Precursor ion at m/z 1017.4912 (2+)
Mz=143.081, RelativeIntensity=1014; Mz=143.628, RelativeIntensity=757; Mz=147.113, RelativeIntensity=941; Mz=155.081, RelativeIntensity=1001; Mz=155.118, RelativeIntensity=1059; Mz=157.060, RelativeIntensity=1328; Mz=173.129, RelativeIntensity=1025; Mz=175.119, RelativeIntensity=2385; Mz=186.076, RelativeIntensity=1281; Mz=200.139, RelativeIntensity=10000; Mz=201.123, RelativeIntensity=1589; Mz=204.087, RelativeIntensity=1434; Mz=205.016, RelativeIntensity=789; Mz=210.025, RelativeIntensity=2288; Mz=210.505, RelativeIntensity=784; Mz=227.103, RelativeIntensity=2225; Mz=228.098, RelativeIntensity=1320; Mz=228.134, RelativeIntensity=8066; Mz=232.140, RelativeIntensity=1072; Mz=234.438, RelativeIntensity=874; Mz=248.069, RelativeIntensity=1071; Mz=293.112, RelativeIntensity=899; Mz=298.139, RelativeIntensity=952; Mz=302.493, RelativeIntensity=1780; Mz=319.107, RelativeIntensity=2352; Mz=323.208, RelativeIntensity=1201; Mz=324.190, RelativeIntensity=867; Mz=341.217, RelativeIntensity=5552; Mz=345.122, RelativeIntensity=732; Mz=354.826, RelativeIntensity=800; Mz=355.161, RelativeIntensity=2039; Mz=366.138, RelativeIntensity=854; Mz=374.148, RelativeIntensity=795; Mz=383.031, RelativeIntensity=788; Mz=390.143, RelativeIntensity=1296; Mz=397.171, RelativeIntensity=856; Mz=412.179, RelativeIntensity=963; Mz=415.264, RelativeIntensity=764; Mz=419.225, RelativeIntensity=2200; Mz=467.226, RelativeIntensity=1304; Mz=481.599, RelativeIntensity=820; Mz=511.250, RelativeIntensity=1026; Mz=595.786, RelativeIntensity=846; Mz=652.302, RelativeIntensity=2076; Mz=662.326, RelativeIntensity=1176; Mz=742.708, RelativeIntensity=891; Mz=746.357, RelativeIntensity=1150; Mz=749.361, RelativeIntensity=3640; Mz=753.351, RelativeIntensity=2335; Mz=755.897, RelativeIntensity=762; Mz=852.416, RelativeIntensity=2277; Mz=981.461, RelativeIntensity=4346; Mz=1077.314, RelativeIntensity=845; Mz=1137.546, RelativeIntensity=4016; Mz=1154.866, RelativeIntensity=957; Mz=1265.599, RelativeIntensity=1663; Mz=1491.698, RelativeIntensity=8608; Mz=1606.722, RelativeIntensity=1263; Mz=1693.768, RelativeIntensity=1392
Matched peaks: 200.14 -> a2, 1491.70 -> y13, 228.13 -> b2, 341.22 -> b3, 981.46 -> y8, 1137.55 -> y10, 175.12 -> y1, 753.35 -> y6, 852.42 -> y7, 227.10 -> PE internal, 652.30 -> y5, 355.16 -> PEQ internal, 1265.60 -> y11, 201.12 -> LS internal, 1693.77 -> y15, 467.23 -> y3, 1606.72 -> y14, 323.21 -> b3-H2O, 746.36 -> y13(2+), 511.25 -> PEQGV internal, 173.13 -> LS-CO internal, 412.18 -> PEQG internal, 293.11 -> YE internal, 324.19 -> b3-NH3
Proposed sequence: NLLSDPEQGVEVTGQYER
Confidence: 99%
Elemental formula: C86H136N24O33 | Precursor mass error: -1.1 ppm | Explained intensity: 62% | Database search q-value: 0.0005 | From protein: Inter-alpha-trypsin inhibitor heavy chain H4 (ITIH4, Q14624) | Residues: 758-775 | Organism: Homo sapiens | Measured neutral mass: 2032.968 Da | Specificity: one end was not made by the enzyme | Residues whose order the peaks leave open: N1-L2, P6-E7, G9-V10, G14-Q15, Y16-E17

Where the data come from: The sample derives from Homo sapiens. Sample conditions: material: Achilles tendon biopsy; clinical group: acute Achilles tendon rupture; method: C18 nanoLC, Q Exactive HF, data-dependent HCD. Digestion of the proteins employed trypsin. Ions fragmented via HCD.